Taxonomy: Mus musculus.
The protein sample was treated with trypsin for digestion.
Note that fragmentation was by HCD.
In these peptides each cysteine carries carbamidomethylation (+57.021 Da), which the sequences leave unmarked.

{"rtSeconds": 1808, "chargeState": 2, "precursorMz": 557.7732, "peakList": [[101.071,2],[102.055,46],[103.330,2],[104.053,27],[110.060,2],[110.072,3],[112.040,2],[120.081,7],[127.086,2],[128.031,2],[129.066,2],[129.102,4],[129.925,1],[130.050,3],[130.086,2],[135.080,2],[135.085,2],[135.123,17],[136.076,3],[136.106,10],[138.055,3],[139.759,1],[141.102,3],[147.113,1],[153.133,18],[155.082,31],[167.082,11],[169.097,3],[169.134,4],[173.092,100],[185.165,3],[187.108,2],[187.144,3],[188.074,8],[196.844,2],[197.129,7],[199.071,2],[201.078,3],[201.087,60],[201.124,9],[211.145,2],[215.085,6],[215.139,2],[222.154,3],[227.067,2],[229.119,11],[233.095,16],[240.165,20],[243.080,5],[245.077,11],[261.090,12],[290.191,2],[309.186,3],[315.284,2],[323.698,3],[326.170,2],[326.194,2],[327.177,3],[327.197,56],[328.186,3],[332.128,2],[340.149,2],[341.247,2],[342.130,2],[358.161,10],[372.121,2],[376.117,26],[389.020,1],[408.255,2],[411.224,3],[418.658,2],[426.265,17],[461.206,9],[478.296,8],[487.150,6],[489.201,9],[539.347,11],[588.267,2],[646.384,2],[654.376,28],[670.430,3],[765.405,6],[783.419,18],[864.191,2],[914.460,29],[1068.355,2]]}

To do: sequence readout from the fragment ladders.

Precursor (2+) at m/z 557.7732: neutral mass 1113.532 Da.

Reading the y ions from the C-terminus, with water plus a proton (19.018) as the start:
y1 153.133: +134.115 = K(+6.02)
y2 240.165: +87.032 = S
y3 327.197: +87.032 = S
y4 426.265: +99.068 = V
y5 539.347: +113.082 = L/I
y6 654.376: +115.029 = D
y7 783.419: +129.043 = E
y8 914.460: +131.041 = M
Last y ion to whole peptide (MH+): 200.08 = tentatively A + E, order unknown

Reading the b ions from the N-terminus, with a proton (1.007) as the start:
b2 201.087: +200.080 = tentatively A + E, order unknown
b3 332.128: +131.041 = M

These singly charged ions give only part of the sequence: [gap 200.080]MEDLVSSK[Label:13C(6)]. L is written for L/I.

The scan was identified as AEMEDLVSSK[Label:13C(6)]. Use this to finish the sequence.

Gap 200.080 -> AE (200.080)
Whole peptide: calculated 1113.532 Da, measured 1113.532.

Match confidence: high, 99%
Explained peaks: y1 at 153.133, y2 at 240.165, y3 at 327.197, y4 at 426.265, y5 at 539.347, y6 at 654.376, y7 at 783.419, y8 at 914.460, b2 at 201.087, b3 at 332.128, y1-H2O at 135.123, y1-NH3 at 136.106, y2-H2O at 222.154, y3-H2O at 309.186, y4-H2O at 408.255, y7-H2O at 765.405, a2 at 173.092, int(VS-H2O) at 169.097, int(VS) at 187.108, int(DL-CO) at 201.124, int(ED-H2O) at 227.067, int(DL) at 229.119, int(EM-CO) at 233.095, int(EM-H2O) at 243.080, int(ED) at 245.077, int(EM) at 261.090, int(DLV) at 328.186, int(EDL-H2O) at 340.149, int(EDL) at 358.161, int(MED) at 376.117, int(MEDL) at 489.201, immonium E at 102.055, immonium M at 104.053